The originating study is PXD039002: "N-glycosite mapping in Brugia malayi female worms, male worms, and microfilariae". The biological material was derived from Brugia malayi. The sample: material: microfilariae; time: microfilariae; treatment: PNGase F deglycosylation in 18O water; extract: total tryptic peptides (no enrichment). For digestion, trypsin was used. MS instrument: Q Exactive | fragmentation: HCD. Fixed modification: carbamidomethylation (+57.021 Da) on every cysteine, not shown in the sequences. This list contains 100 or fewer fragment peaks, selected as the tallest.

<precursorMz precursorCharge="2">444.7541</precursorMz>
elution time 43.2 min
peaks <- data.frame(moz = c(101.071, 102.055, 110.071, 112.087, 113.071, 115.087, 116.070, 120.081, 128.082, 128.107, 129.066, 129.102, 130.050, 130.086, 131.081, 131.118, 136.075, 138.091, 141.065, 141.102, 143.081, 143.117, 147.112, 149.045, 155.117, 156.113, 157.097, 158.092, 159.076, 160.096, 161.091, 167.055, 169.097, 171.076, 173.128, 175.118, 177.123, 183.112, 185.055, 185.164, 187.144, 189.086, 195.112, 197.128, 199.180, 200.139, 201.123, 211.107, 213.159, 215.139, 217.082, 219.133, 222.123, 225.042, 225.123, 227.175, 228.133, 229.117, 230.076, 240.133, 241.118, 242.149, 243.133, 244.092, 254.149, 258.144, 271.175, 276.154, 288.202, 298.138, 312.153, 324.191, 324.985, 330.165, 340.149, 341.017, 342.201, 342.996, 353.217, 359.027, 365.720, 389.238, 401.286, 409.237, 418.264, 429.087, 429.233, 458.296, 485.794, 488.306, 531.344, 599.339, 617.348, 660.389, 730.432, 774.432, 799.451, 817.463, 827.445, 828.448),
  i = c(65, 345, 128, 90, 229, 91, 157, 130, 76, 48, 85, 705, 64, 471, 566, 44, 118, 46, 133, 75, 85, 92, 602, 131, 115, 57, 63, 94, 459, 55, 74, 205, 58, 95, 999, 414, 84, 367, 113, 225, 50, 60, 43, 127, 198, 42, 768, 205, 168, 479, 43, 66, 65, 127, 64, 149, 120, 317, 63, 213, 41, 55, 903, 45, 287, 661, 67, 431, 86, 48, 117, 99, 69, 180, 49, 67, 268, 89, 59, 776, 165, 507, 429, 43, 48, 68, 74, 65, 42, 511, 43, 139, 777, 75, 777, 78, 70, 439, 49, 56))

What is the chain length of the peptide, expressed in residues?
The peptide is 8 residues long.

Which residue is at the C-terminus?
Lysine, written K.

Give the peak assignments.
102.055 imm E; 129.102 y1-H2O+; 130.086 y1-NH3+; 131.081 a2+; 141.065 b2-H2O+; 147.112 y1+; 159.076 b2+; 254.149 b3-H2O+; 258.144 y2-H2O+; 276.154 y2+; 312.153 SLE-H2O internal; 324.191 LEV-H2O internal; 330.165 SLE internal; 342.201 LEV internal; 365.720 y6++; 389.238 y3+; 409.237 y7++; 429.233 SLEV internal; 488.306 y4+; 599.339 y5-H2O+; 617.348 y5+; 730.432 y6+; 799.451 y7-H2O+; 817.463 y7+

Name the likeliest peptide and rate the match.
1. ASLEVLEK, high